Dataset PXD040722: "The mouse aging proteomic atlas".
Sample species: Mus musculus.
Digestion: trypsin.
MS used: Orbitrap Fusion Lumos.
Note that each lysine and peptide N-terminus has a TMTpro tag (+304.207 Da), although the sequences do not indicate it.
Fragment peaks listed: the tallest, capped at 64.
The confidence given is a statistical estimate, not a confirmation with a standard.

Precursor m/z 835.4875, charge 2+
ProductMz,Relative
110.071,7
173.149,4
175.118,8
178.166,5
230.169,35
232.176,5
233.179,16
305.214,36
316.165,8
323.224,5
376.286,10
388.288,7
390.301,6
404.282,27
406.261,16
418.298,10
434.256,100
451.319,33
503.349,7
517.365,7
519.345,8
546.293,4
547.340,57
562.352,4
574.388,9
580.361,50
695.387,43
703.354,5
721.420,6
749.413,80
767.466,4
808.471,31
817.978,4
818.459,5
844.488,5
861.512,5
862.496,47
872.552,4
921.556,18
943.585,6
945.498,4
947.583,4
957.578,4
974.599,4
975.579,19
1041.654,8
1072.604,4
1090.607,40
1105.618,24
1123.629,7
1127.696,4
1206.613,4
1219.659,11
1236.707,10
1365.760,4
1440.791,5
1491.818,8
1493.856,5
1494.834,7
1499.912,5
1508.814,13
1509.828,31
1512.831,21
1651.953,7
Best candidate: ELW(ox)IIDEK, 90%
PTMs: oxidation on W3 | Molecular formula: C65[13C]14H126N12[15N]4O22 | Theoretical neutral mass: 1668.9584 Da | Bonds covered: 7 of 7 | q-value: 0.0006 | Source protein: Electron transfer flavoprotein-ubiquinone oxidoreductase, mitochondrial (Etfdh, Q921G7) | Position in protein: 276-283 | Organism: Mus musculus | Precursor neutral mass: 1668.960 Da | Order taken from the database: none
Fragment ions: tag ion at 305.214 | int. LW(ox) at 316.165 | a1 at 406.261 | b1 at 434.256 | y1 at 451.319 | a2 at 519.345 | b2 at 547.340 | y2-H2O at 562.352 | y2 at 580.361 | y3 at 695.387 | a3 at 721.420 | b3 at 749.413 | y4 at 808.471 | b4-H2O at 844.488 | b4 at 862.496 | y5 at 921.556 | a5 at 947.583 | b5-H2O at 957.578 | b5 at 975.579 | b6-H2O at 1072.604 | b6 at 1090.607 | y6-H2O at 1105.618 | y6 at 1123.629 | b7 at 1219.659 | y7 at 1236.707